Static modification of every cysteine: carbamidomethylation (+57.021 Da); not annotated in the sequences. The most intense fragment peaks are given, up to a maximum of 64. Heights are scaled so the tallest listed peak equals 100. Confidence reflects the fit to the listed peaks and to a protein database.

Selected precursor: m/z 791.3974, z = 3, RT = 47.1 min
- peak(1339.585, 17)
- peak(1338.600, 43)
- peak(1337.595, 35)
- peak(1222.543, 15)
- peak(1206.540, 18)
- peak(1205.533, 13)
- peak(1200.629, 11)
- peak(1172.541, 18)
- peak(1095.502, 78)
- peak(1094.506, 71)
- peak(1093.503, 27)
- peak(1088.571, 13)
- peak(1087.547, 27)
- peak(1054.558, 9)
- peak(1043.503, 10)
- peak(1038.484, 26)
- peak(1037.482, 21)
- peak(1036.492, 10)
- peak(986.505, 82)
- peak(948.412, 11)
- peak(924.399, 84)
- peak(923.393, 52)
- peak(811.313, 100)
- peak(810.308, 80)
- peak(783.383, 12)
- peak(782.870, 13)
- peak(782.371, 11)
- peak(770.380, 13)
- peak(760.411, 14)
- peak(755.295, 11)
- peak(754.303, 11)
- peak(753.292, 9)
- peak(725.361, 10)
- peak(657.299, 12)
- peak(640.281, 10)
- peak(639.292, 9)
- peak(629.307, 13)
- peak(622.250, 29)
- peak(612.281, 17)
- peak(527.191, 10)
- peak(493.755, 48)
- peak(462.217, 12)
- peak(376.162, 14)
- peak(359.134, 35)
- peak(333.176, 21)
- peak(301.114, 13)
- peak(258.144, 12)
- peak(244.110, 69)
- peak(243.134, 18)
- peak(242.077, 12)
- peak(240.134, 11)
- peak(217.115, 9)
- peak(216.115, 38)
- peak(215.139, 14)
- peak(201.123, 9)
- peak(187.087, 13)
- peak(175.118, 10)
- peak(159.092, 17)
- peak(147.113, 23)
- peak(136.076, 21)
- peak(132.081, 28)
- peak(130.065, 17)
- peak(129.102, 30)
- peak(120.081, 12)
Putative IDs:
1) EKELENTQAELTPEELLEEK, 90%
Modifications: none; Chemical formula: C101H166N24O41; Theoretical neutral mass: 2371.1642 Da; Precursor mass error: +2.6 ppm; Explained intensity: 20%; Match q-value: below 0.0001; Observed mass: 2371.170 Da; Order not shown by the fragments: E1-K2, E3-E5, N6-A9, P13-E14, E15-E19
Identified fragments: y1-H2O+ = 129.102; y1+ = 147.113; b2-H2O+ = 240.134; b2+ = 258.144; y8++ = 493.755; b5-NH3+ = 612.281; b5+ = 629.307; y6+ = 760.411; y8+ = 986.505; b9+ = 1043.503; y9+ = 1087.547; b10+ = 1172.541; y10+ = 1200.629
Looks chimeric with: GWDQGLLGMCEGEK (2+, m/z 790.35): y3+ = 333.176; b3+ = 359.134; y4+ = 462.217; y5+ = 622.250; b6+ = 657.299; y6+ = 753.292; b7+ = 770.380; y7+ = 810.308; y8+ = 923.393; y10+ = 1093.503

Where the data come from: Sample from Scophthalmus maximus. Digestion enzyme: trypsin. Instrument = Q Exactive HF; fragmentation = HCD.